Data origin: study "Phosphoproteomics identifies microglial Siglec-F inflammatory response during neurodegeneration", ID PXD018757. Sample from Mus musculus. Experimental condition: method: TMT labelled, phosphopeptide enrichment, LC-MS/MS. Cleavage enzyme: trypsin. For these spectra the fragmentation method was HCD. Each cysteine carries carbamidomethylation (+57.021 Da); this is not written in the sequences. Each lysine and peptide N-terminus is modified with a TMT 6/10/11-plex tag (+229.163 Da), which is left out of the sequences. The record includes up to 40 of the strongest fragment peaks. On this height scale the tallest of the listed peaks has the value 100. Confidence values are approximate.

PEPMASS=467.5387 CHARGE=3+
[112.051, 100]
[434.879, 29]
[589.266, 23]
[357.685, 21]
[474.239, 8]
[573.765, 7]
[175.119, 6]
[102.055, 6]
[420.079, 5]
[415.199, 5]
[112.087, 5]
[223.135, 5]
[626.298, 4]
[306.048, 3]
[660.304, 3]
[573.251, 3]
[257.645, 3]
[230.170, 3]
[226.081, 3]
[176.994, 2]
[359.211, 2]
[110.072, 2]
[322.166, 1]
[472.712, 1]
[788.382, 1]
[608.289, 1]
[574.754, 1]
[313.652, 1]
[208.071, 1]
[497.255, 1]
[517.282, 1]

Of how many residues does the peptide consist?
Residue count: 10.

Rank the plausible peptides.
EDDAES[+79.9663]GGRR [high, 99%]

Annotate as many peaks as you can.
- 102.055: imm. E
- 112.087: imm. R-NH3
- 175.119: y(1)+
- 223.135: y(4)++
- 230.170: tag ion
- 257.645: y(5)-H3PO4++
- 322.166: y(6)-H3PO4++
- 357.685: y(7)-H3PO4++
- 359.211: b(1)+
- 415.199: y(8)-H3PO4++
- 434.879: prec-H3PO4+++
- 472.712: y(9)-H3PO4++
- 474.239: b(2)+
- 589.266: b(3)+
- 660.304: b(4)+

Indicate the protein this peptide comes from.
Band 4.1-like protein 1 (Epb41l1, Q9Z2H5), residues 456 to 465.

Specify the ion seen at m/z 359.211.
Identity of m/z 359.211: b(1)+ - the first residue (E), charge 1+.